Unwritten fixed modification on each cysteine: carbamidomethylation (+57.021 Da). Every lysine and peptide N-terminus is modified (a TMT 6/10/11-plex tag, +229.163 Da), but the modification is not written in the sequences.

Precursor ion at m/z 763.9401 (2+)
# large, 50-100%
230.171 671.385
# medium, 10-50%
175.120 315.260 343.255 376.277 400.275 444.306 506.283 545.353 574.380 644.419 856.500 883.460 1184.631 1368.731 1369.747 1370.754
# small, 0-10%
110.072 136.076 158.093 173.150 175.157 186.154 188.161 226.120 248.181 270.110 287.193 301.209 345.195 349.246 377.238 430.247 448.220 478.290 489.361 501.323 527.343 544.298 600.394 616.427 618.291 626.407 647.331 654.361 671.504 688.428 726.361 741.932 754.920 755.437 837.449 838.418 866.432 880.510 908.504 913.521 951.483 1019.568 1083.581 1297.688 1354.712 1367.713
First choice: LTTVPDGPTQLR
Match confidence: 99%
Modifications: only the fixed ones
Theoretical neutral mass: 1525.8667 Da
Share of listed intensity explained: 61%
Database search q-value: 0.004
Protein's organism: Homo sapiens
Neutral mass: 1525.866 Da
Cleavage: one end was not made by the enzyme
What each peak is: 175.120: y1 +R, 671.385: y6, 883.460: y8 +PD, 1083.581: y10 +TV, 1184.631: y11 +T, 343.255: b1 +L, 444.306: b2 +T, 545.353: b3 +T, 644.419: b4 +V, 856.500: b6 +PD, 913.521: b7 +G, 158.093: y1-17, 654.361: y6-17, 866.432: y8-17, 527.343: b3-18, 626.407: b4-18, 315.260: a1, 616.427: a4, 270.110: internal PDG, 230.171: cleaved tag

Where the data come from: The specimen is from Homo sapiens. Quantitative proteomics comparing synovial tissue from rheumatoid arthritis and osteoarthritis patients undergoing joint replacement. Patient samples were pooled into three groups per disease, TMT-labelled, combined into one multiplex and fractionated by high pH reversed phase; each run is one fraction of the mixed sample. Sample details: run type: fraction series; material: synovial tissue; mixed groups: rheumatoid arthritis pools and osteoarthritis pools; extract: high pH reversed-phase peptide fraction. Digested with trypsin. Instrument used: Q Exactive. Fragmentation used: HCD.